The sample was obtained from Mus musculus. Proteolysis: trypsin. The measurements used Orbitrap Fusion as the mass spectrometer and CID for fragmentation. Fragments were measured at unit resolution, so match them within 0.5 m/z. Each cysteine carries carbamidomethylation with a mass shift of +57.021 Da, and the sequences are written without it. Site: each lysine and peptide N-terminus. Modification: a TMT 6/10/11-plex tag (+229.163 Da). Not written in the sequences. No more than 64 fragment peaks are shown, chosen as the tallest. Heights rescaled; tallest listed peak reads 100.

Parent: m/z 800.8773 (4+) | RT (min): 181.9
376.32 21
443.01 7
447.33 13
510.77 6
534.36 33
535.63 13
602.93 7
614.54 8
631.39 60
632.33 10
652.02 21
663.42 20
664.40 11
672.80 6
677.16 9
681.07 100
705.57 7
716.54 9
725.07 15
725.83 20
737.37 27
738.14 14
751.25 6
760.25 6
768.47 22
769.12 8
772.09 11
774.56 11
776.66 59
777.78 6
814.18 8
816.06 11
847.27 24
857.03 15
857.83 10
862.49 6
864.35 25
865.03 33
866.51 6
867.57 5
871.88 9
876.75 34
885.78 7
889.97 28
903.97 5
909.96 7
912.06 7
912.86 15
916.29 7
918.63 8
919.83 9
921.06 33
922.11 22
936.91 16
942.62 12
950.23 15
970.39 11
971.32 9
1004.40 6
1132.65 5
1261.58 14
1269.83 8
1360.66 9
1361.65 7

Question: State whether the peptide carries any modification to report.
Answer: Yes. To report: phosphorylation on S15.

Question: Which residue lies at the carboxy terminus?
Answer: Lysine, i.e. K.

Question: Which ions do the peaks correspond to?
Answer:
ion	m/z
y1+ +K	376.32
y2+ +A	447.33
y3+ +S	534.36
y4+ +E	663.42
y5++ +K	510.77
y7++ +S[Phospho]D	652.02
y10++ +DYF	864.35
y11++ +L	921.06
y12++ +V	970.39
b7+	1004.40
b8+ +Q	1132.65
b9+ +E	1261.58
b9++	631.39
b10+ +V	1360.66
b10++	681.07
b11++ +L	737.37
b13++ +DY	876.75
b14++ +F	950.23
b17++ +S[Phospho]DK	1269.83
y7-H3PO4++	602.93
y11-H2O++	912.06
y17+++ or y11-H3PO4++	871.88
prec-H3PO4++++	776.66
y4+ isotope	664.40
b10+ isotope	1361.65

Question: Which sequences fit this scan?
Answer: {"ADGDWDDQEVLDYFS[Phospho]DKESAK": "90%", "ADGDWDDQEVLDY[Phospho]FSDKESAK": "5%"}
Localization is not certain.